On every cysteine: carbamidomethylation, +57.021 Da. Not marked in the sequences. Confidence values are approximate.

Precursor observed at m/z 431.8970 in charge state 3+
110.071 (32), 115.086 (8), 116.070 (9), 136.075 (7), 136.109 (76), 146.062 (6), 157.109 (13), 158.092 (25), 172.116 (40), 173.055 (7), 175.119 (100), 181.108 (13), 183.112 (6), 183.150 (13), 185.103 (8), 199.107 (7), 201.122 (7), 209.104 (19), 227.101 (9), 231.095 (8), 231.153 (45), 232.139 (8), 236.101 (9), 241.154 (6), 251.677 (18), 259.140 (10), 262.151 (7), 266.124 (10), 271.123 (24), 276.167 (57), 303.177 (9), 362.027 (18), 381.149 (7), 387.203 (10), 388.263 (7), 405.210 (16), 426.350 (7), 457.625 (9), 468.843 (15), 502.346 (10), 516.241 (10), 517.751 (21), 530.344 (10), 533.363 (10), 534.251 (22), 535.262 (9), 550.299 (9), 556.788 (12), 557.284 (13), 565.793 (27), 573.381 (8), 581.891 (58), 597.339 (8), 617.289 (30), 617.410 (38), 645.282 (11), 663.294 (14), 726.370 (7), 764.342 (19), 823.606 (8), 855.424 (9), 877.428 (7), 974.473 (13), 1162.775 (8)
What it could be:
* [Dimethyl:2H(4)]-MRPLTEEETR | probable
Molecular formula: C53H88[2H]4N16O19S
Theoretical neutral mass: 1292.6696 Da
Share of listed intensity explained: 45%
Cleavages seen: 9 of 9
From protein: 60S ribosome subunit biogenesis protein NIP7 homolog (Nip7, Q9CXK8)
Location: 1-10
Measured neutral mass: 1292.669 Da
Residues whose order the peaks leave open: none
Fragment annotation: 136.109 [a1+], 157.109 [y1-H2O+], 158.092 [y1-NH3+], 175.119 [y1+], 231.095 [internal-TE], 259.140 [y2-NH3+], 276.167 [y2+], 303.177 [b2-NH3+], 387.203 [y3-H2O+], 405.210 [y3+], 502.346 [a4+], 516.241 [y4-H2O+], 530.344 [b4+], 534.251 [y4+], 556.788 [y9-H2O++], 557.284 [y9-NH3++], 565.793 [y9++], 645.282 [y5-H2O+], 663.294 [y5+], 764.342 [y6+], 877.428 [y7+], 974.473 [y8+]

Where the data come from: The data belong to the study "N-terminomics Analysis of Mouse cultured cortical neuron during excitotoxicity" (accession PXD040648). The sample originates from Mus musculus. Sample details: strain: C57BL/6; material: primary cortical neurons (embryonic, 7 days in vitro); medium: neurobasal medium with B27; extract: N-terminal peptide enrichment (TAILS); fraction: fraction 2. The proteins were cleaved with trypsin. Mass spectrometer LTQ Orbitrap, fragmentation HCD.